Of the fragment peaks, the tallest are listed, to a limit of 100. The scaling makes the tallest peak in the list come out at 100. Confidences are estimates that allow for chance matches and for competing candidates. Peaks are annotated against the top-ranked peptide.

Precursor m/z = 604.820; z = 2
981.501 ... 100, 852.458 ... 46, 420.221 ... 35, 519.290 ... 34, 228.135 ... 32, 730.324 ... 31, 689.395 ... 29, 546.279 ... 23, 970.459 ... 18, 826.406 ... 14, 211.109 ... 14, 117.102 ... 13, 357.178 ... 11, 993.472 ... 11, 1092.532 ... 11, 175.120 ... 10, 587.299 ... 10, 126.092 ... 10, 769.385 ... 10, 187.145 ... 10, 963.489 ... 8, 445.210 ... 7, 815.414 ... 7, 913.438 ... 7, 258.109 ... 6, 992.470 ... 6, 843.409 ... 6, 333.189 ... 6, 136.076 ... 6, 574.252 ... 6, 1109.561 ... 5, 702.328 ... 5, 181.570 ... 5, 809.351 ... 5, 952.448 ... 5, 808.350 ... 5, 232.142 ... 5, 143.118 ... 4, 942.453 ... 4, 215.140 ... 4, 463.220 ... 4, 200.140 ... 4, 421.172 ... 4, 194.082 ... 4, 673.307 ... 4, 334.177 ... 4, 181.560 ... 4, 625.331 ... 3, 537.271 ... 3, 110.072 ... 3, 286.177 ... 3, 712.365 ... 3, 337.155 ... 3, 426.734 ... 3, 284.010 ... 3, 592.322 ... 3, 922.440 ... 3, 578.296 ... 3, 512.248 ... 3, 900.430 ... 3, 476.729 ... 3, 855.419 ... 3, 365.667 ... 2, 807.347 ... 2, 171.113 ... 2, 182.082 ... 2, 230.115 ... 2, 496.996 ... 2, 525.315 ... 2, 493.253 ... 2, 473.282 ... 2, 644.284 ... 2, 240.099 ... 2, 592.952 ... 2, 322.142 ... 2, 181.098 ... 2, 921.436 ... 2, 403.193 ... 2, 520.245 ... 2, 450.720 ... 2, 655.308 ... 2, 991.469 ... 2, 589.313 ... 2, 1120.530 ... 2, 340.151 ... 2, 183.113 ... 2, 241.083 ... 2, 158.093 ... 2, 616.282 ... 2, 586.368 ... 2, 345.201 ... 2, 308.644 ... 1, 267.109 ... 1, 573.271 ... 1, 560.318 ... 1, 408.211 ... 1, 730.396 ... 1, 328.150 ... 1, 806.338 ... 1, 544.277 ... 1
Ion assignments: [(175.120, "y1 +R"), (232.142, "y2 +G"), (333.189, "y3 +T"), (420.221, "y4 +S"), (519.290, "y5 +V"), (689.395, "y6 +K(+42.01)"), (345.201, "y6²⁺"), (852.458, "y7 +Y"), (426.734, "y7²⁺"), (981.501, "y8 +E"), (1109.561, "y9 +Q"), (228.135, "b2 +VQ"), (357.178, "b3 +E"), (520.245, "b4 +Y"), (158.093, "y1-NH3"), (403.193, "y4-NH3"), (963.489, "y8-H2O"), (1092.532, "y9-NH3"), (546.279, "y9-H2O²⁺"), (211.109, "b2-NH3"), (340.151, "b3-NH3"), (200.140, "a2"), (230.115, "internal-QE-CO"), (240.099, "internal-QE-H2O"), (258.109, "internal-QE"), (334.177, "internal-YK(+42.01)"), (421.172, "internal-QEY"), (445.210, "internal-EYK(+42.01)-H2O"), (463.220, "internal-EYK(+42.01)"), (126.092, "imm(K(ac)-NH3)"), (136.076, "imm(Y)"), (143.118, "imm(K(ac))")]
Call: VQEYK(+42.01)VSTGR
Probability correct: 0.99
Next best: none
Molecular formula: C52H85N15O18
Share of listed intensity explained: 60%
Taxon: Saccharomyces cerevisiae
Observed mass: 1207.625 Da

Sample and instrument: The sample was taken from Saccharomyces cerevisiae. Conditions of this sample: material: cells; medium: medium lacking leucine and uracil. Peptides were generated by digestion with trypsin. MS instrument: Orbitrap Eclipse | fragmentation: HCD.